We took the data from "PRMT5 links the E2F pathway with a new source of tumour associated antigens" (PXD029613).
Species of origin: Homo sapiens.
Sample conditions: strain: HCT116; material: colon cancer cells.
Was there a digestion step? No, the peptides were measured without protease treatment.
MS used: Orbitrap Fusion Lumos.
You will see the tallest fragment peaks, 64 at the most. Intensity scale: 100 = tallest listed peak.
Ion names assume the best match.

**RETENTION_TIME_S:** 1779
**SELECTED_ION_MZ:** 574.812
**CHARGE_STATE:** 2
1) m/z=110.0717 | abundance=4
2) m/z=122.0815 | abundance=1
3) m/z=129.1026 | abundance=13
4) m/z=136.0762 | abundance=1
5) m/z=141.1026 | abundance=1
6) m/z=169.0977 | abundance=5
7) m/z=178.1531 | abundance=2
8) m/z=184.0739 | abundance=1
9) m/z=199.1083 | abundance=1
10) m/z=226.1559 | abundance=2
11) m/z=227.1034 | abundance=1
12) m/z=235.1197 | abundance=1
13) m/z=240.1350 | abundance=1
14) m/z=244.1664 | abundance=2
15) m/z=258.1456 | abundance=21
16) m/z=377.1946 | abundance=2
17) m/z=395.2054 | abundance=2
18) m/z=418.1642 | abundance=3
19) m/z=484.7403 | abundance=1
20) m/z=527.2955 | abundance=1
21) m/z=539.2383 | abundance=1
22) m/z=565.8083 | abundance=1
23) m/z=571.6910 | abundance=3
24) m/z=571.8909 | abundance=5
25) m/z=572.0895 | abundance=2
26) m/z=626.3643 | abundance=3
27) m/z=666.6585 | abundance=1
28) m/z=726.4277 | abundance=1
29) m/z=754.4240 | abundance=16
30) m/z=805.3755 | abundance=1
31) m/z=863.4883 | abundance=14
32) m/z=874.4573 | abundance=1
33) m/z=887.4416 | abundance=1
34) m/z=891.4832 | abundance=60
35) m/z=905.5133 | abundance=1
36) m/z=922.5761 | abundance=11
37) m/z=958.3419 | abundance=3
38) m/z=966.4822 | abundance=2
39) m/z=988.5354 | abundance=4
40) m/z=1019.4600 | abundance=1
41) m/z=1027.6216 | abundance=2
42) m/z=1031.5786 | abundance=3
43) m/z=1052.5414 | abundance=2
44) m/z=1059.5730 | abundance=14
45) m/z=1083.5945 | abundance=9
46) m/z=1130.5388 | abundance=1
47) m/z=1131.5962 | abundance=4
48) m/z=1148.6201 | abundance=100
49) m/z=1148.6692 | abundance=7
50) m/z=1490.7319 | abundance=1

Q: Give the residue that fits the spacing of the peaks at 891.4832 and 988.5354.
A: The peaks are 97.0522 apart, matching proline (P) with residue mass 97.0528.

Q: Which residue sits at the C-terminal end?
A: Alanine, written A.

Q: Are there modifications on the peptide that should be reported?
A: The answer is no.

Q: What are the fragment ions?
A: y3 = 258.1456, y4 = 395.2054, b4 = 527.2955, b5 = 626.3643, b6 = 754.4240, b7 = 891.4832, b8 = 988.5354, b9 = 1059.5730, y3-H2O = 240.1350, y4-H2O = 377.1946, b7-NH3 = 874.4573, a6 = 726.4277, a7 = 863.4883, a9 = 1031.5786, prec-H2O^2 = 565.8083, prec = 1148.6201, internal-PA-CO = 141.1026, internal-PA = 169.0977, internal-HP = 235.1197, H immonium = 110.0717

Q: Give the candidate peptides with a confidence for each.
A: REIQVQHPAA [99%]

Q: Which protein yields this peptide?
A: T-complex protein 1 subunit gamma (CCT3, P49368), residues 68 to 77.

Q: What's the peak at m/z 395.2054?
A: m/z 395.2054 is due to y4, that is, the last 4 residues (HPAA), charge 1+.

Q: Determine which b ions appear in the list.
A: b4, b5, b6, b7, b8 and b9.

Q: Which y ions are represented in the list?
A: y3 and y4.